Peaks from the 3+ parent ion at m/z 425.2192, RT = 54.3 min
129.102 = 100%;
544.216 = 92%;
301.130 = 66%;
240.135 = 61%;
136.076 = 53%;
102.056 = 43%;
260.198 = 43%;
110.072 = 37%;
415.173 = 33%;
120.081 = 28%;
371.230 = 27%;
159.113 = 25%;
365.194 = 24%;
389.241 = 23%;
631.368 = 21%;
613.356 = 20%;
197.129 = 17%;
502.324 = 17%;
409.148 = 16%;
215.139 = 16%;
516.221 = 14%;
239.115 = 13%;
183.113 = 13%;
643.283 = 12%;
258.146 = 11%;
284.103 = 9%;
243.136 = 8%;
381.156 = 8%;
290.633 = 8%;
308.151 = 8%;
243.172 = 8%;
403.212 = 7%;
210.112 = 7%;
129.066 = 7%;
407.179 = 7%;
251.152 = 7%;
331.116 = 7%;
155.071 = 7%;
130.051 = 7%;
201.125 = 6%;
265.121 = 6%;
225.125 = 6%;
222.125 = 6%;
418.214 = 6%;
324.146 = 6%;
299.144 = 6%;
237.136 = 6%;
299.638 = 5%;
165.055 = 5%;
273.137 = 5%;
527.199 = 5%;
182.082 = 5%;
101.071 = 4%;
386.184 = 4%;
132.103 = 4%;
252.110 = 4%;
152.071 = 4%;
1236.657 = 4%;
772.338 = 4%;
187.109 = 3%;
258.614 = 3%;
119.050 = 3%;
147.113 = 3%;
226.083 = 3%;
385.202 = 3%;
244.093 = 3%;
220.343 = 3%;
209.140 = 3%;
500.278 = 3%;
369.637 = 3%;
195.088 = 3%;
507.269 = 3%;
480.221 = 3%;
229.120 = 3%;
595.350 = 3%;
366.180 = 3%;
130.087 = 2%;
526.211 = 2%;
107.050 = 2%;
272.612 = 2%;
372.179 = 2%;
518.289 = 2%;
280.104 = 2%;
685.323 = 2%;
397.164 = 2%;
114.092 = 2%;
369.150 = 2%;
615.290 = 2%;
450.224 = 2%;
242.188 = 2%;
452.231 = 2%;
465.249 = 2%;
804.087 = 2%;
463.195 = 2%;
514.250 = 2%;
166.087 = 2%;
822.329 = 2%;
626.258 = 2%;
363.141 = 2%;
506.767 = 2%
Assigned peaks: imm E = 102.056, imm H = 110.072, y1-H2O = 114.092, y1 = 132.103, imm Y = 136.076, internal EV-CO = 201.125, internal EI-CO = 215.139, internal EI-H2O = 225.125, internal NE-H2O = 226.083, internal EV = 229.120, internal EK-H2O = 240.135, y2-H2O = 242.188, internal EI = 243.136, y2-NH3 = 243.172, internal NE = 244.093, internal HN = 252.110, internal EK = 258.146, y2 = 260.198, b4++ = 272.612, a2 = 273.137, b2 = 301.130, internal HNE-H2O = 363.141, y3-H2O = 371.230, internal EIE = 372.179, internal HNE = 381.156, y3 = 389.241, b3-H2O = 397.164, b3 = 415.173, internal HNEV = 480.221, y4 = 502.324, a4 = 516.221, b4-H2O = 526.211, b4 = 544.216, y5-H2O = 613.356, a5 = 615.290, b5-NH3 = 626.258, y5 = 631.368, b5 = 643.283
Match: YHNEVEIEKL
How sure: confident, 99%
Other contenders: none
PTMs: none
Elemental formula: C57H88N14O19
Mass error: +0.6 ppm
Explained intensity: 59%
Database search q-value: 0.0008

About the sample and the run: Derived from Homo sapiens. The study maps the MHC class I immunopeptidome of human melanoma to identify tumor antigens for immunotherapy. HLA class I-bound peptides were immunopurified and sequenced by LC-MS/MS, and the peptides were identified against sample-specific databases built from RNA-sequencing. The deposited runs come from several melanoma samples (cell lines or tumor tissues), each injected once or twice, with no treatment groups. Conditions of this sample: extract: MHC class I immunoprecipitated peptides. Protease digestion: not performed. These spectra were measured on orbitrap.